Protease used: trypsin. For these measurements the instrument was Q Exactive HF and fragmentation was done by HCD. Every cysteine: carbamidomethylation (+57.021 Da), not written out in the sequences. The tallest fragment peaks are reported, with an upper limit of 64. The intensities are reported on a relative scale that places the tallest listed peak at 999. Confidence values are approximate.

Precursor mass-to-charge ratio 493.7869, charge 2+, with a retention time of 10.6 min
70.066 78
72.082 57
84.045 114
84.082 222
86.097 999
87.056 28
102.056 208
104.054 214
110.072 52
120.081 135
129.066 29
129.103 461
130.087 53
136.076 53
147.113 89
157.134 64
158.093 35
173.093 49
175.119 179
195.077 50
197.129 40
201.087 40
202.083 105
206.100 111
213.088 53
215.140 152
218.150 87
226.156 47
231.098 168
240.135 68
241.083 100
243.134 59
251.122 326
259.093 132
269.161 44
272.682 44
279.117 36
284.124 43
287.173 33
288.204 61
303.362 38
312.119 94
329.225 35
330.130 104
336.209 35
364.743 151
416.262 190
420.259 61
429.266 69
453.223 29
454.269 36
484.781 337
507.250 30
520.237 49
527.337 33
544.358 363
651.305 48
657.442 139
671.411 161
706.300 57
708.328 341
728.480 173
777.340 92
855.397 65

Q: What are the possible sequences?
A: EEAIKQLR (prob. 0.99)

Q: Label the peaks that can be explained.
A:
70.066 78 ?
72.082 57 ?
84.045 114 E-H2O immonium
84.082 222 K-NH3 immonium
86.097 999 L/I immonium
87.056 28 ?
102.056 208 a1
104.054 214 ?
110.072 52 ?
120.081 135 ?
129.066 29 ?
129.103 461 ?
130.087 53 ?
136.076 53 ?
147.113 89 ?
157.134 64 ?
158.093 35 y1-NH3
173.093 49 int(EA-CO)
175.119 179 y1
195.077 50 ?
197.129 40 ?
201.087 40 int(EA)
202.083 105 ?
206.100 111 ?
213.088 53 ?
215.140 152 ?
218.150 87 ?
226.156 47 ?
231.098 168 a2
240.135 68 ?
241.083 100 b2-H2O
243.134 59 ?
251.122 326 ?
259.093 132 b2
269.161 44 ?
272.682 44 y4^2
279.117 36 ?
284.124 43 ?
287.173 33 ?
288.204 61 y2
303.362 38 ?
312.119 94 b3-H2O
329.225 35 y5^2
330.130 104 b3
336.209 35 ?
364.743 151 y6^2
416.262 190 y3
420.259 61 y7-H2O^2
429.266 69 y7^2
453.223 29 ?
454.269 36 ?
484.781 337 prec-H2O^2
507.250 30 ?
520.237 49 ?
527.337 33 y4-NH3
544.358 363 y4
651.305 48 ?
657.442 139 y5
671.411 161 ?
706.300 57 ?
708.328 341 ?
728.480 173 y6
777.340 92 ?
855.397 65 ?